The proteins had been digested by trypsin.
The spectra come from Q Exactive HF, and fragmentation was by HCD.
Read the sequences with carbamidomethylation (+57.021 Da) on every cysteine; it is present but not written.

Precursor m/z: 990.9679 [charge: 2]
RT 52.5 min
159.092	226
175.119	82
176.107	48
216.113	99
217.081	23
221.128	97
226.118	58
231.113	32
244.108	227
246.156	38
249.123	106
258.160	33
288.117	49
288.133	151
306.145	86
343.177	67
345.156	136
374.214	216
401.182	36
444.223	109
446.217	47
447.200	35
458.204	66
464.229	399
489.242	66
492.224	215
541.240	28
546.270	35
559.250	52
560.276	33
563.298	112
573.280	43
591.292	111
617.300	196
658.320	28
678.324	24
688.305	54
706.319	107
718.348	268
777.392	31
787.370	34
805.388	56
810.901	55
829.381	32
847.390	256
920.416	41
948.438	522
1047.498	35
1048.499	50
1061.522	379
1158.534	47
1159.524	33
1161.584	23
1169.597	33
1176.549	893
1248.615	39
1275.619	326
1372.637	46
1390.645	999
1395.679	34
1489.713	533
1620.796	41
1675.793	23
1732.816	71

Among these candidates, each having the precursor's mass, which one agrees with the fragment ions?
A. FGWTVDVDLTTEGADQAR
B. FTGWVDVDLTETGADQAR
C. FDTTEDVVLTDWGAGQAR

Candidate B, FTGWVDVDLTETGADQAR. Matches (b and y ions) = 18 for A, 23 for B and 3 for C.

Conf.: confident, 99%
Annotation:
* 159.092 = immonium W
* 175.119 = y1
* 216.113 = int. GW-CO
* 221.128 = a2
* 231.113 = b2-H2O
* 244.108 = int. GW
* 246.156 = y2
* 249.123 = b2
* 288.117 = int. ETG
* 288.133 = b3-H2O
* 306.145 = b3
* 343.177 = int. GWV
* 345.156 = int. TGW
* 374.214 = y3
* 401.182 = int. WVD
* 444.223 = int. TGWV
* 458.204 = int. GWVD
* 464.229 = a4
* 489.242 = y4
* 492.224 = b4
* 560.276 = y5
* 563.298 = a5
* 573.280 = b5-H2O
* 591.292 = b5
* 617.300 = y6
* 678.324 = a6
* 688.305 = b6-H2O
* 706.319 = b6
* 718.348 = y7
* 777.392 = a7
* 787.370 = b7-H2O
* 805.388 = b7
* 829.381 = y8-H2O
* 847.390 = y8
* 920.416 = b8
* 948.438 = y9
* 1061.522 = y10
* 1158.534 = y11-H2O
* 1159.524 = y11-NH3
* 1176.549 = y11
* 1275.619 = y12
* 1372.637 = y13-H2O
* 1390.645 = y13
* 1489.713 = y14
* 1675.793 = y15
* 1732.816 = y16